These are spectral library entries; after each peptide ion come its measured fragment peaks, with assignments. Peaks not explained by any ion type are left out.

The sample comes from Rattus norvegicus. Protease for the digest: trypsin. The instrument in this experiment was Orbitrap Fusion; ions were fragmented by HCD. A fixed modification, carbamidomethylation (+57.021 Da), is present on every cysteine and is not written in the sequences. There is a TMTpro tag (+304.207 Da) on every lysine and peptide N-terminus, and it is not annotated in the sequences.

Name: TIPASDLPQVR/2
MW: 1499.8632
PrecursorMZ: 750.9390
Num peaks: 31
158.092 2 y1-17
175.119 15 y1
198.124 2 internal PQ-28
226.119 12 internal PQ
257.161 3 y2-17
274.188 3 y2
305.214 7 tag ion
325.187 7 internal PQV
339.203 2 internal LPQ
371.156 8 internal PASD
378.267 5 a1
385.219 2 y3-17
406.262 48 b1
438.271 2 internal LPQV
482.272 15 y4-17
484.240 4 internal PASDL
491.351 10 a2
499.299 18 y4
501.336 7 b2-18
519.346 35 b2
595.356 5 y5-17
612.383 100 y5
687.436 2 b4
727.409 3 y6
814.441 3 y7
885.479 2 y8
889.495 25 b6
965.505 4 y9-17
982.531 35 y9
1002.578 8 b7
1095.615 9 y10
ID confidence: firm, 99%

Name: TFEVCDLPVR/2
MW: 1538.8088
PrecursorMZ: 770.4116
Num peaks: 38
120.081 2 F immonium
157.108 1 y1-18
158.092 3 y1-17
169.134 6 internal PV-28
175.119 22 y1
183.149 1 internal LP-28
197.128 5 internal PV
211.144 2 internal LP
257.161 3 y2-17
276.065 4 internal CD
277.118 2 internal FE
305.214 6 tag ion
310.213 1 internal LPV
354.214 20 y3-17
371.240 18 y3
375.133 4 internal VCD
378.267 2 a1
406.262 10 b1
466.314 2 y4-18
467.297 6 y4-17
484.324 100 y4
525.335 1 a2
553.330 4 b2
582.323 1 y5-17
599.351 3 y5
654.378 3 a3
682.373 15 b3
753.447 2 a4
759.381 3 y6
761.404 1 precursor-18^2
761.905 2 precursor-17^2
781.441 8 b4
858.450 9 y7
941.471 2 b5
987.490 2 y8
1056.499 24 b6
1134.561 5 y9
1169.582 4 b7
ID confidence: firm, 99%

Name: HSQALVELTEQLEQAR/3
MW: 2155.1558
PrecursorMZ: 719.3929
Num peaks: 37
175.119 7 y1
197.128 2 internal LT-18
201.123 2 internal VE-28
215.139 2 internal LT
221.640 4 b1^2
229.118 2 internal VE
231.097 2 internal TE
246.156 3 y2
265.156 2 b2^2
305.214 5 tag ion
320.180 20 b3-18^2
329.185 46 b3^2
355.699 6 b4-18^2
356.191 4 b4-17^2
364.704 100 b4^2
374.214 6 y3
414.278 2 a1
421.246 32 b5^2
442.273 8 b1
470.780 6 b6^2
503.257 7 y4
511.294 2 b2-18
529.305 6 b2
535.301 9 b7^2
616.340 6 y5
657.363 5 b3
700.405 2 a4
727.373 3 y6-17
728.400 9 b4
744.399 9 y6
841.484 4 b5
873.442 10 y7
940.553 4 b6
974.489 18 y8
1087.572 8 y9
1216.614 11 y10
1315.682 7 y11
ID confidence: firm, 99%

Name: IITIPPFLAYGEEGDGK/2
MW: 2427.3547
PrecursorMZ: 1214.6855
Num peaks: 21
120.081 5 F immonium
305.215 35 tag ion
342.181 12 internal PPF
390.304 49 a1
418.298 100 b1
451.320 27 y1
508.342 29 y2
526.302 10 internal PPFLA
531.382 50 b2
614.419 45 b3-18
632.430 86 b3
680.387 10 y4
717.520 12 a4
727.503 27 b4-18
745.513 37 b4
793.901 6 y12^2
809.431 8 y5
842.429 21 y13^2
995.495 10 y7
1229.595 7 y9
1683.853 25 y13
ID confidence: firm, 99%

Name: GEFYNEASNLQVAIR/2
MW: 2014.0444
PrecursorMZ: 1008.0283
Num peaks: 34
158.092 13 y1-17
175.119 100 y1
242.150 17 internal LQ
271.176 14 y2-17
288.203 15 y2
305.214 36 tag ion
342.213 13 y3-17
359.240 37 y3
362.236 52 b1
458.309 22 y4
463.283 26 a2
491.278 84 b2
586.367 27 y5
610.351 37 a3
638.346 61 b3
699.451 19 y6
773.415 18 a4
796.467 15 y7-17
801.409 39 b4
813.494 13 y7
900.526 33 y8
915.452 35 b5
971.561 83 y9
999.518 26 precursor-17^2
1044.495 45 b6
1100.603 23 y10
1115.533 39 b7
1197.623 11 y11-17
1202.565 11 b8
1214.646 54 y11
1316.606 20 b9
1377.709 46 y12
1524.778 32 y13
1653.820 11 y14
ID confidence: firm, 99%